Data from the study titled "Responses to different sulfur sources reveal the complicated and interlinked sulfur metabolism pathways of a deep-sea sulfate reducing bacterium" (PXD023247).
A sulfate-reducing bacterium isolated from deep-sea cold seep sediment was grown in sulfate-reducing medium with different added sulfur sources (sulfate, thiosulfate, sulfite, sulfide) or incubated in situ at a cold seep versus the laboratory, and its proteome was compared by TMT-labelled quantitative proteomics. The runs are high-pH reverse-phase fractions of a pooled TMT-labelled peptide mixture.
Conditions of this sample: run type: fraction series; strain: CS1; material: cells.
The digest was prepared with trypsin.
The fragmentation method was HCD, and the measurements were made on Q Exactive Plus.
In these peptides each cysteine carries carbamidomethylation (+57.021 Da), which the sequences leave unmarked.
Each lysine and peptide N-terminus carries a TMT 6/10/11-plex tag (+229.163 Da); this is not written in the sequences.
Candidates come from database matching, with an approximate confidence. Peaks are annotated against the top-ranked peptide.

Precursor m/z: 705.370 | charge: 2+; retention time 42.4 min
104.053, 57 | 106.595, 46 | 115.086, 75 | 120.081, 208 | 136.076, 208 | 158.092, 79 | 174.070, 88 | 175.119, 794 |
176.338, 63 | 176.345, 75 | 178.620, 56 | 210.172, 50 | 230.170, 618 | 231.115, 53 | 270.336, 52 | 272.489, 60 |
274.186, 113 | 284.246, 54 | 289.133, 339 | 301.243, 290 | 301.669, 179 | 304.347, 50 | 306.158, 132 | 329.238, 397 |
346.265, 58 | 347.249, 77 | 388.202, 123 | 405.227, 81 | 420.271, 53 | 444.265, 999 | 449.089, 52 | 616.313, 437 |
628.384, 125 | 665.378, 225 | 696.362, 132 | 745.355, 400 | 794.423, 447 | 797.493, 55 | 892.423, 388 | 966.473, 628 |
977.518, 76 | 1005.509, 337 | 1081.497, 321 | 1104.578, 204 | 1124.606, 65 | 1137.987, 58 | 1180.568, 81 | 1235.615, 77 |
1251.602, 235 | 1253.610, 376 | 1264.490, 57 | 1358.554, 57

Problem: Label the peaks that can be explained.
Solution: 175.12 (y1) | 306.16 (y2) | 405.23 (y3) | 665.38 (y5) | 794.42 (y6) | 966.47 (y8) | 1081.50 (y9) | 329.24 (b1) | 444.27 (b2) | 616.31 (b4) | 745.36 (b5) | 892.42 (b6) | 1005.51 (b7) | 1104.58 (b8) | 1235.62 (b9) | 158.09 (y1-17) | 289.13 (y2-17) | 388.20 (y3-17) | 301.24 (a1) | 977.52 (a7) | 696.36 (precursor-18^2) | 231.12 (int(VM)) | 104.05 (immonium M) | 120.08 (immonium F) | 230.17 (cleaved tag)

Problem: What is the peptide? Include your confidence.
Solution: VDGDEFLVMR (confidence 0.99)

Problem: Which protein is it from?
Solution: Co-chaperonin GroES (groES, A0A6P1ZKX3), residues 77 to 86.

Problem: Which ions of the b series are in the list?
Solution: b1, b2, b4, b5, b6, b7, b8 and b9.

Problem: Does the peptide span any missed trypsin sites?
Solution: The peptide contains none.